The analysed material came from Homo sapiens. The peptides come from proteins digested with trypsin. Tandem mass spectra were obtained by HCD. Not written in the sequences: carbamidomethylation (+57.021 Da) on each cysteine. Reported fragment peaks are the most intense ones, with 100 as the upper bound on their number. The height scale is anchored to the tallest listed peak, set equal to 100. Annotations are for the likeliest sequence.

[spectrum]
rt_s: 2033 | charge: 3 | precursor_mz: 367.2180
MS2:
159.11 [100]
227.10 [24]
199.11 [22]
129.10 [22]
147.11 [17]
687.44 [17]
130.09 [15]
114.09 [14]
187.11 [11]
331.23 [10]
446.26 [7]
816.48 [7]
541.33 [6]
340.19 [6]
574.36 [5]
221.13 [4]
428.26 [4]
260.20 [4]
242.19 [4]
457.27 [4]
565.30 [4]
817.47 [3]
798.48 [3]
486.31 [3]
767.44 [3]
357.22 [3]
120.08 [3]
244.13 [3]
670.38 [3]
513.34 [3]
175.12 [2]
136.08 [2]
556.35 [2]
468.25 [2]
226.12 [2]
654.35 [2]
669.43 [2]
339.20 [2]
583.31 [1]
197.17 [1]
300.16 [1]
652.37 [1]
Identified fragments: 147.11: y1, 260.20: y2, 331.23: y3, 446.26: y4, 574.36: y5, 687.44: y6, 816.48: y7, 457.27: y8^2, 187.11: b2, 129.10: y1-H2O, 130.09: y1-NH3, 242.19: y2-H2O, 428.26: y4-H2O, 556.35: y5-H2O, 669.43: y6-H2O, 798.48: y7-H2O, 159.11: a2, 199.11: int PE-CO, 227.10: int PE, 244.13: int KD, 300.16: int DAL, 340.19: int PEL, 357.22: int LKD, 583.31: int PELKD, 654.35: int PELKDA
Best match: SVPELKDALK (prob. 99%)
Mods: none; Formula: C49H86N12O16; Monoisotopic mass: 1098.6285 Da; Precursor error: +3.4 ppm; Bond coverage: 8 of 9; Protein match: Ubiquitin carboxyl-terminal hydrolase 14 (USP14, P54578); Taxon: Homo sapiens; Order not fixed by the main ion series: S1-V2